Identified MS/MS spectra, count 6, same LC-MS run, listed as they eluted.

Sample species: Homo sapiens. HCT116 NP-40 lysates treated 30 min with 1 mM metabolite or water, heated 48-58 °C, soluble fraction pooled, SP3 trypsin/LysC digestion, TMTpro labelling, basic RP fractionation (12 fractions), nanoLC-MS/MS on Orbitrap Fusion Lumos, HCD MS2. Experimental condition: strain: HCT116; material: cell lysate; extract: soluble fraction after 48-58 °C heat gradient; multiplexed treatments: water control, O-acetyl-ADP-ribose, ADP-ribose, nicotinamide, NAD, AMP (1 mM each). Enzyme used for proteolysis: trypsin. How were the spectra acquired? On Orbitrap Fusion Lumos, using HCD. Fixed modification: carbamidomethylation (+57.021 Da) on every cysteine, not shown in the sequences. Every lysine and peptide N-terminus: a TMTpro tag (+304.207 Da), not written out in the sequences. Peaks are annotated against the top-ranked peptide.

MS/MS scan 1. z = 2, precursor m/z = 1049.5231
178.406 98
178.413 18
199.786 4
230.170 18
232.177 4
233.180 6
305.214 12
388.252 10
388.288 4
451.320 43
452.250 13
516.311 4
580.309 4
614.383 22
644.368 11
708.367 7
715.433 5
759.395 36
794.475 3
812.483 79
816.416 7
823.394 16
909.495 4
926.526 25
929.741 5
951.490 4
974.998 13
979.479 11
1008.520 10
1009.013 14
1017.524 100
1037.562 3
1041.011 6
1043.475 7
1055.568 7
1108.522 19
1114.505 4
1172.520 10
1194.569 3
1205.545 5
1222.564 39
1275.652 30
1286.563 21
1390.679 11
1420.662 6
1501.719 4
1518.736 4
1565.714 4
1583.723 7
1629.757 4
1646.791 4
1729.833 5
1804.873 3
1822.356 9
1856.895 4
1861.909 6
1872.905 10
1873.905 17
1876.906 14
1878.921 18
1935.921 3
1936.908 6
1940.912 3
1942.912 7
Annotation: {"305.214": "intact tag", "451.320": "y1", "452.250": "b1", "516.311": "b2-CH4SO", "580.309": "b2", "614.383": "y2", "644.368": "b3-CH4SO", "708.367": "b3", "715.433": "y3", "759.395": "b4-CH4SO", "794.475": "y4-H2O", "812.483": "y4", "816.416": "b5-CH4SO", "823.394": "b4", "909.495": "y5-NH3", "926.526": "y5", "979.479": "b6-CH4SO", "1017.524": "precursor-CH4SO^2", "1037.562": "y6-H2O", "1041.011": "precursor-NH3^2", "1043.475": "b6", "1055.568": "y6", "1108.522": "b7-CH4SO", "1172.520": "b7", "1222.564": "b8-CH4SO", "1275.652": "y8", "1286.563": "b8", "1390.679": "y9", "1420.662": "b10-CH4SO", "1501.719": "y10-NH3", "1518.736": "y10", "1583.723": "b11-CH4SO", "1629.757": "y11-NH3", "1646.791": "y11"}
Sequences that fit:
  M[+15.9949]QQN[+0.9840]GYENPTYK - confident, 99%
Error: -0.8 ppm | Intensity explained: 64% | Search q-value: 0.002

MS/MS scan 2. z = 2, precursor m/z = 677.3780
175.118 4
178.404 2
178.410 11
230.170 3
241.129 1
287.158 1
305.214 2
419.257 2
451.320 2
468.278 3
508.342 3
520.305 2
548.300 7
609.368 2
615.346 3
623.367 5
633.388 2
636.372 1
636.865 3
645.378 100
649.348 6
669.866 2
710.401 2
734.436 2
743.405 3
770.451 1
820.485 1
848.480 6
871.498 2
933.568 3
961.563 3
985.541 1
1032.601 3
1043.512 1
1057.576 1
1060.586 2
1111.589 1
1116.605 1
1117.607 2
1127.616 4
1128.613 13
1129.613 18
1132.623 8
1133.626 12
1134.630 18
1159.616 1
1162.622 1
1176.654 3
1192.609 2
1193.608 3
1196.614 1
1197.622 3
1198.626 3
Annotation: {"175.118": "y1", "305.214": "intact tag", "419.257": "b1", "520.305": "b2", "633.388": "b3", "645.378": "precursor-CH4SO^2", "734.436": "b4", "770.451": "y7-CH4SO", "820.485": "a5", "848.480": "b5", "871.498": "y8-CH4SO", "933.568": "a6", "961.563": "b6", "1032.601": "b7"}
Sequences that fit:
  NTLTNIAM[+15.9949]R - probable, 90%
Error: +0.6 ppm | Intensity explained: 45% | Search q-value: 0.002

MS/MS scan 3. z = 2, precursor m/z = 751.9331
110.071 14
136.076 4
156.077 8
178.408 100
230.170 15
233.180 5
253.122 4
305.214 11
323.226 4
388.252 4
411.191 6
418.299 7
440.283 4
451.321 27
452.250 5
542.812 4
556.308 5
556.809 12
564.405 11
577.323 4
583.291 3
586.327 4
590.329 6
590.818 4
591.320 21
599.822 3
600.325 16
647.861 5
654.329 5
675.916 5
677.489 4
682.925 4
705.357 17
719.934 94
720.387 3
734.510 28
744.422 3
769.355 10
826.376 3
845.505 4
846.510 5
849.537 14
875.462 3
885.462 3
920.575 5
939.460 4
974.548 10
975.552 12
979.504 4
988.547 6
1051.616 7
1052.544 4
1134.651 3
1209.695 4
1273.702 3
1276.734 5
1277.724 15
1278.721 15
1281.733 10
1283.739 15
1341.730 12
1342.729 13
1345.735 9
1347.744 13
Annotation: {"305.214": "intact tag", "451.321": "y1", "452.250": "b1", "564.405": "y2", "583.291": "b2", "590.329": "b3-CH4SO", "654.329": "b3", "677.489": "y3", "705.357": "b4-CH4SO", "719.934": "precursor-CH4SO^2", "734.510": "y4", "769.355": "b4", "826.376": "b5", "849.537": "y5", "875.462": "b6-CH4SO", "920.575": "y6", "939.460": "b6", "988.547": "b7-CH4SO", "1051.616": "y7", "1052.544": "b7"}
Sequences that fit:
  M[+15.9949]MAN[+0.9840]GILK - confident, 99%
Error: +1.5 ppm | Intensity explained: 39% | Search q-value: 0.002

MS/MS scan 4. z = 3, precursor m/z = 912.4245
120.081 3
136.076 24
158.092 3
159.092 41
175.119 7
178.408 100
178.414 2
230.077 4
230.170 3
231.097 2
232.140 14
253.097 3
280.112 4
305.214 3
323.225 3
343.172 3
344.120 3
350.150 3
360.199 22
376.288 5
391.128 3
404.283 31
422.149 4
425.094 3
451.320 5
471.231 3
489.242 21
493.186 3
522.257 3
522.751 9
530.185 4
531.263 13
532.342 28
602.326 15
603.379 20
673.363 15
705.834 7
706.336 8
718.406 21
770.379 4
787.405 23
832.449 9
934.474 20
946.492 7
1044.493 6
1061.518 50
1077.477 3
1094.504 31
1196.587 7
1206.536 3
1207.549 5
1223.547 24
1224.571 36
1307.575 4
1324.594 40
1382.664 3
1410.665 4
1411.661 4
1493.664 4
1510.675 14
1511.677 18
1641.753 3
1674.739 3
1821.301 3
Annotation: {"120.081": "immonium F", "136.076": "immonium Y", "158.092": "y1-NH3", "159.092": "immonium W", "175.119": "y1", "230.077": "int. DN", "231.097": "int. TE", "232.140": "y2", "305.214": "intact tag", "343.172": "y3-NH3", "344.120": "int. DNN", "350.150": "int. YW", "360.199": "y3", "376.288": "a1", "391.128": "int. TEC", "404.283": "b1", "422.149": "int. CFN", "471.231": "y4-H2O", "489.242": "y4", "493.186": "int. CFNA", "532.342": "b2", "602.326": "y5", "603.379": "b3", "673.363": "y6", "718.406": "b4", "770.379": "y7-NH3", "787.405": "y7", "832.449": "b5", "934.474": "y8", "946.492": "b6", "1044.493": "b7-NH3", "1061.518": "b7", "1077.477": "y9-NH3", "1094.504": "y9", "1196.587": "a8", "1207.549": "b8-NH3", "1223.547": "y10", "1224.571": "b8", "1307.575": "y11-NH3", "1324.594": "y11", "1382.664": "a9", "1410.665": "b9", "1411.661": "b9 M+1", "1510.675": "y12", "1511.677": "y12 M+1"}
Sequences that fit:
  VQADNNDYWTECFNALEQGR via the M+1 peak - confident, 99%
Intensity explained: 77% | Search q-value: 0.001

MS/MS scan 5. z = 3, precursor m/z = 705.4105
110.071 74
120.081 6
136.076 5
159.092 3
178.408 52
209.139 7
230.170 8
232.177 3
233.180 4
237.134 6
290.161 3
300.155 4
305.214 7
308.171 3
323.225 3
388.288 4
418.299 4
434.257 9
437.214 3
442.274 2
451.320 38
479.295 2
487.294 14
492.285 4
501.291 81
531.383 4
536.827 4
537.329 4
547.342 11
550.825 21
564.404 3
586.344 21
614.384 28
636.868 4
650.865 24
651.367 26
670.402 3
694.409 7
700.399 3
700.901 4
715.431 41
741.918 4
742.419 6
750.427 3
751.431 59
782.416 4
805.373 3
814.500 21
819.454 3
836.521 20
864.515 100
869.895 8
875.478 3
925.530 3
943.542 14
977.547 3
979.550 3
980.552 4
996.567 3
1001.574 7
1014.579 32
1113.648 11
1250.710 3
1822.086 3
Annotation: {"110.071": "immonium H", "120.081": "immonium F", "136.076": "immonium Y", "209.139": "int. HV-CO", "237.134": "int. HV", "300.155": "int. VAE", "305.214": "intact tag", "308.171": "int. GIH", "434.257": "b1", "437.214": "int. HVAE", "451.320": "y1", "492.285": "b6-H2O^2", "501.291": "b6^2", "547.342": "b2", "550.825": "b7^2", "586.344": "b8^2", "614.384": "y2", "650.865": "b9^2", "651.367": "b9^2 M+1", "694.409": "b3", "700.399": "b10^2", "700.901": "b10^2 M+1", "715.431": "y3", "741.918": "b11-H2O^2", "742.419": "b11-H2O^2 M+1", "751.431": "b4", "814.500": "y4", "836.521": "a5", "864.515": "b5", "925.530": "y5-H2O", "943.542": "y5", "996.567": "y6-H2O", "1001.574": "b6", "1014.579": "y6", "1113.648": "y7", "1250.710": "y8"}
Sequences that fit:
  ELFGIHVAEVTYK - confident, 99%
Error: +1.3 ppm | Intensity explained: 82% | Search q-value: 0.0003

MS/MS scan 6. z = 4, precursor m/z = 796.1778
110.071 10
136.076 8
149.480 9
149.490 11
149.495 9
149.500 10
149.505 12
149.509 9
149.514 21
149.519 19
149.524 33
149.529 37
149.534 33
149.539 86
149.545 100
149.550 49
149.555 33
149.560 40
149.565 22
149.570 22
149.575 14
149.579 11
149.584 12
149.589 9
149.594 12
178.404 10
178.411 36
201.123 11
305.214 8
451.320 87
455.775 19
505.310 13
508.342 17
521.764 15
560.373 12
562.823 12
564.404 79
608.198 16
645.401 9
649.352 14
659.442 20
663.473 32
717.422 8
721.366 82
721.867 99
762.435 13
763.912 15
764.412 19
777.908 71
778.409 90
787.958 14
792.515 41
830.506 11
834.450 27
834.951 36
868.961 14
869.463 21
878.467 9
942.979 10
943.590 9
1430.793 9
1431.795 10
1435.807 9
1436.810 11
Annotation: {"110.071": "immonium H", "305.214": "intact tag", "451.320": "y1", "455.775": "b6^2", "505.310": "b7^2", "560.373": "b3", "562.823": "b8^2", "564.404": "y2", "659.442": "b4", "663.473": "y3", "721.366": "b11^2", "721.867": "b11^2 M+1", "777.908": "b12^2", "778.409": "b12^2 M+1", "792.515": "y4", "834.450": "b13^2", "834.951": "b13^2 M+1", "868.961": "b14-H2O^2", "869.463": "b14-H2O^2 M+1", "942.979": "b15-NH3^2"}
Sequences that fit:
  AAIVHNVDSDDLISM[+15.9949]GSNDIEVLK via the M+2 peak - confident, 98%
Intensity explained: 47% | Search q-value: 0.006